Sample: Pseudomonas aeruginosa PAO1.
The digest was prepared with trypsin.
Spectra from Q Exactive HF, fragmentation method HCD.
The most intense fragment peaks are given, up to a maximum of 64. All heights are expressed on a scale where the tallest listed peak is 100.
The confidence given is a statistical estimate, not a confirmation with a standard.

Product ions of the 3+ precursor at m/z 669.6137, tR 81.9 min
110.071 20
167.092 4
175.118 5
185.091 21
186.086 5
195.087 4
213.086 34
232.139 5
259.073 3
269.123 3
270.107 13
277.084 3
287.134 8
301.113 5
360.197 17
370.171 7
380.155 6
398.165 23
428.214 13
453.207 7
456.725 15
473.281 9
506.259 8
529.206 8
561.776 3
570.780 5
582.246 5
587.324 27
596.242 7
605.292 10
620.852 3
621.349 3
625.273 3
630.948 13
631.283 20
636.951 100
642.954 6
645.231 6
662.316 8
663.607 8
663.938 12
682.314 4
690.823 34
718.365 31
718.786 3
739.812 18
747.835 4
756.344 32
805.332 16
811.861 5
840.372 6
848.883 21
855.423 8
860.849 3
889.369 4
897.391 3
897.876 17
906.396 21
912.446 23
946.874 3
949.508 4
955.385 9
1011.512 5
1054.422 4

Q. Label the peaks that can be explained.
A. 110.071: immonium H; 167.092: internal GH-CO; 175.118: y1; 185.091: a2; 186.086: internal GQ; 195.087: internal GH; 213.086: b2; 232.139: y2; 270.107: b3; 301.113: internal DGQ; 360.197: y4; 370.171: a4; 380.155: b4-H2O; 398.165: b4; 428.214: y8^2+; 456.725: y9^2+; 473.281: y5; 506.259: y10^2+; 529.206: b5; 561.776: y11-H2O^2+; 570.780: y11^2+; 587.324: y6; 596.242: b12-H3PO4^2+; 605.292: y12-H3PO4^2+; 636.951: precursor-H3PO4^3+; 645.231: b12^2+; 662.316: y13-H3PO4^2+; 663.607: precursor-H2O^3+; 663.938: precursor-NH3^3+; 690.823: y14-H3PO4^2+; 718.365: y7; 718.786: b14-H3PO4^2+; 739.812: y14^2+; 756.344: y15-H3PO4^2+; 805.332: y15^2+; 848.883: y17-H3PO4^2+; 855.423: y8; 860.849: y16-NH3^2+; 897.876: y17^2+; 906.396: y18-H3PO4^2+; 912.446: y9; 946.874: y18-NH3^2+; 955.385: y18^2+; 1011.512: y10; 1054.422: b11-H3PO4

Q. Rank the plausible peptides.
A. PDGQMGNS[Phospho]EVGHMNLGAGR
Confidence in the match: very high

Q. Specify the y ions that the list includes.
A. y1, y2, y4, y5, y6, y7, y8, y9, y10, y11, y14, y15, y17 and y18.

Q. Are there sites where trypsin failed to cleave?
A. Zero.

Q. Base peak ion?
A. The ion observed at m/z 636.951 is precursor-H3PO4^3+. It represents the whole peptide after loss of phosphoric acid.